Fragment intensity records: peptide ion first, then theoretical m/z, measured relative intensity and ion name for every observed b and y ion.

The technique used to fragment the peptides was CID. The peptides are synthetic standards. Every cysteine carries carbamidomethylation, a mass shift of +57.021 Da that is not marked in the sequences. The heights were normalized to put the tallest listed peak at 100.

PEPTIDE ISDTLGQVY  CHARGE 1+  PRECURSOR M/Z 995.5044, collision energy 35
417.198 ... 4% [b4]
466.230 ... 3% [y4]
530.282 ... 5% [b5]
579.314 ... 4% [y5]
587.304 ... 2% [b6]
680.361 ... 6% [y6]
715.362 ... 27% [b7]
795.388 ... 3% [y7]
814.430 ... 100% [b8]

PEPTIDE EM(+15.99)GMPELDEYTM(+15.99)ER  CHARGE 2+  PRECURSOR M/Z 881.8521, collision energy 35
304.162 ... 1% [y2]
334.107 ... 2% [b3]
451.197 ... 3% [y3]
465.147 ... 8% [b4]
552.245 ... 9% [y4]
649.782 ... 45% [y10^2+]
691.243 ... 1% [b6]
715.308 ... 12% [y5]
743.813 ... 3% [y12^2+]
804.327 ... 3% [b7]
817.331 ... 1% [y13^2+]
844.351 ... 11% [y6]
919.354 ... 2% [b8]
959.378 ... 23% [y7]
1048.396 ... 2% [b9]
1072.462 ... 16% [y8]
1201.504 ... 3% [y9]
1211.459 ... 2% [b10]
1298.557 ... 100% [y10]
1486.619 ... 5% [y12]

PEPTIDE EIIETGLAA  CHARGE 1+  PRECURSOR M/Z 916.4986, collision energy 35
432.245 ... 5% [y5]
485.261 ... 1% [b4]
561.288 ... 5% [y6]
586.308 ... 4% [b5]
643.330 ... 13% [b6]
674.372 ... 4% [y7]
756.414 ... 56% [b7]
827.451 ... 100% [b8]

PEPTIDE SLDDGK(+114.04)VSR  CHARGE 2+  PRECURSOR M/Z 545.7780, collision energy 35
175.119 ... 8% [y1]
201.123 ... 26% [b2]
262.151 ... 32% [y2]
302.182 ... 1% [y4^2+]
316.150 ... 16% [b3]
330.693 ... 8% [y5^2+]
361.219 ... 40% [y3]
388.206 ... 8% [y6^2+]
415.206 ... 2% [b7^2+]
431.177 ... 22% [b4]
445.720 ... 100% [y7^2+]
458.722 ... 2% [b8^2+]
488.199 ... 50% [b5]
502.262 ... 15% [y8^2+]
603.357 ... 11% [y4]
660.379 ... 58% [y5]
730.337 ... 17% [b6]
775.406 ... 41% [y6]
829.405 ... 21% [b7]
890.433 ... 96% [y7]
916.437 ... 9% [b8]

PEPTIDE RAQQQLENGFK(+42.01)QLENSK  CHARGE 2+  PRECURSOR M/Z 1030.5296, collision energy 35
348.188 ... 16% [y3]
356.204 ... 5% [b3]
477.230 ... 16% [y4]
484.263 ... 12% [b4]
513.260 ... 2% [b9^2+]
518.277 ... 2% [y8^2+]
546.788 ... 2% [y9^2+]
586.794 ... 2% [b10^2+]
590.314 ... 29% [y5]
603.809 ... 2% [y10^2+]
612.321 ... 21% [b5]
668.331 ... 2% [y11^2+]
671.847 ... 6% [b11^2+]
718.373 ... 21% [y6]
724.873 ... 2% [y12^2+]
725.405 ... 40% [b6]
735.876 ... 6% [b12^2+]
792.418 ... 10% [b13^2+]
852.931 ... 6% [y14^2+]
854.448 ... 90% [b7]
856.939 ... 9% [b14^2+]
888.479 ... 42% [y7]
913.961 ... 7% [b15^2+]
916.961 ... 7% [y15^2+]
952.479 ... 6% [y16^2+]
957.477 ... 16% [b16^2+]
968.491 ... 65% [b8]
1025.512 ... 1% [b9]
1092.568 ... 29% [y9]
1172.581 ... 71% [b10]
1206.611 ... 45% [y10]
1335.654 ... 18% [y11]
1342.686 ... 100% [b11]
1448.738 ... 12% [y12]
1470.745 ... 64% [b12]
1576.797 ... 4% [y13]
1583.829 ... 63% [b13]
1704.855 ... 5% [y14]
1712.871 ... 63% [b14]
1826.914 ... 11% [b15]
1832.914 ... 2% [y15]
1903.951 ... 2% [y16]
1913.946 ... 2% [b16]

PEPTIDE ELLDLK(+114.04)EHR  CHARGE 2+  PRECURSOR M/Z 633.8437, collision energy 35
243.134 ... 15% [b2]
312.178 ... 42% [y2]
342.183 ... 9% [y4^2+]
356.218 ... 7% [b3]
398.725 ... 52% [y5^2+]
441.220 ... 48% [y3]
456.238 ... 53% [y6^2+]
471.245 ... 23% [b4]
512.780 ... 100% [y7^2+]
546.788 ... 2% [b8^2+]
569.322 ... 38% [y8^2+]
584.329 ... 13% [b5]
683.358 ... 69% [y4]
796.442 ... 62% [y5]
826.467 ... 10% [b6]
911.469 ... 67% [y6]
955.509 ... 9% [b7]
1024.553 ... 23% [y7]
1092.568 ... 23% [b8]
1137.637 ... 1% [y8]

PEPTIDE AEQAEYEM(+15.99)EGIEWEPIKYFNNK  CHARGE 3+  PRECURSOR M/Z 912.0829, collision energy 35
329.146 ... 7% [b3]
343.169 ... 1% [y5^2+]
375.199 ... 1% [y3]
400.183 ... 4% [b4]
407.216 ... 3% [y6^2+]
512.285 ... 11% [y8^2+]
522.267 ... 4% [y4]
529.225 ... 11% [b5]
576.806 ... 3% [y9^2+]
669.846 ... 12% [y10^2+]
685.330 ... 9% [y5]
692.289 ... 8% [b6]
734.367 ... 28% [y11^2+]
790.909 ... 15% [y12^2+]
813.425 ... 9% [y6]
819.420 ... 33% [y13^2+]
821.331 ... 14% [b7]
883.941 ... 73% [y14^2+]
926.509 ... 4% [y7]
957.459 ... 29% [y15^2+]
968.367 ... 6% [b8]
1021.980 ... 26% [y16^2+]
1023.562 ... 11% [y8]
1025.459 ... 4% [b17^2+]
1097.409 ... 6% [b9]
1103.512 ... 100% [y17^2+]
1106.991 ... 5% [b18^2+]
1152.605 ... 4% [y9]
1154.431 ... 15% [b10]
1168.033 ... 75% [y18^2+]
1180.525 ... 6% [b19^2+]
1203.552 ... 73% [y19^2+]
1237.547 ... 6% [b20^2+]
1267.515 ... 22% [b11]
1294.568 ... 4% [b21^2+]
1332.102 ... 2% [y21^2+]
1338.684 ... 4% [y10]
1396.557 ... 6% [b12]
1467.727 ... 2% [y11]
1580.811 ... 2% [y12]
1582.637 ... 3% [b13]
1711.679 ... 2% [b14]

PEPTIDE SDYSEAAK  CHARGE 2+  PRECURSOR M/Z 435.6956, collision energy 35
147.113 ... 4% [y1]
203.066 ... 37% [b2]
218.150 ... 2% [y2]
289.187 ... 4% [y3]
334.666 ... 6% [y6^2+]
366.130 ... 8% [b3]
392.180 ... 2% [y7^2+]
418.230 ... 27% [y4]
453.162 ... 3% [b4]
505.262 ... 27% [y5]
653.241 ... 1% [b6]
668.325 ... 100% [y6]
724.278 ... 4% [b7]
783.352 ... 3% [y7]

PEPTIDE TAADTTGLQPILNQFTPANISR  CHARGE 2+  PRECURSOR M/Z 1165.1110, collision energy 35
375.235 ... 3% [y3]
460.204 ... 3% [b5]
489.278 ... 4% [y4]
561.251 ... 2% [b6]
618.273 ... 2% [b7]
630.838 ... 6% [y11^2+]
657.368 ... 52% [y6]
687.380 ... 3% [y12^2+]
731.357 ... 8% [b8]
758.416 ... 20% [y7]
799.936 ... 1% [y14^2+]
859.416 ... 31% [b9]
905.484 ... 12% [y8]
935.513 ... 8% [y17^2+]
956.468 ... 4% [b10]
986.037 ... 6% [y18^2+]
1033.542 ... 7% [y9]
1043.550 ... 4% [y19^2+]
1069.552 ... 10% [b11]
1147.585 ... 80% [y10]
1182.636 ... 5% [b12]
1260.670 ... 8% [y11]
1296.679 ... 6% [b13]
1373.754 ... 2% [y12]
1424.738 ... 4% [b14]
1470.806 ... 100% [y13]
1571.806 ... 8% [b15]
1598.865 ... 20% [y14]
1672.854 ... 22% [b16]
1768.970 ... 9% [y16]
1769.907 ... 4% [b17]
1840.944 ... 1% [b18]
1954.987 ... 3% [b19]

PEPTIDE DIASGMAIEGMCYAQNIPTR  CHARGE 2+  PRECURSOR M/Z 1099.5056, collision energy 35
373.219 ... 57% [y3]
444.209 ... 2% [b5]
486.303 ... 14% [y4]
575.249 ... 3% [b6]
600.346 ... 17% [y5]
646.286 ... 4% [b7]
728.405 ... 25% [y6]
759.371 ... 12% [b8]
799.442 ... 22% [y7]
888.413 ... 16% [b9]
906.416 ... 14% [y16^2+]
945.435 ... 11% [b10]
949.932 ... 5% [y17^2+]
962.505 ... 19% [y8]
985.450 ... 20% [y18^2+]
1041.992 ... 100% [y19^2+]
1076.475 ... 45% [b11]
1122.536 ... 39% [y9]
1236.506 ... 7% [b12]
1253.577 ... 11% [y10]
1310.598 ... 52% [y11]
1399.569 ... 9% [b13]
1439.641 ... 49% [y12]
1470.606 ... 17% [b14]
1552.725 ... 10% [y13]
1598.665 ... 10% [b15]
1623.762 ... 7% [y14]
1712.708 ... 12% [b16]
1825.792 ... 88% [b17]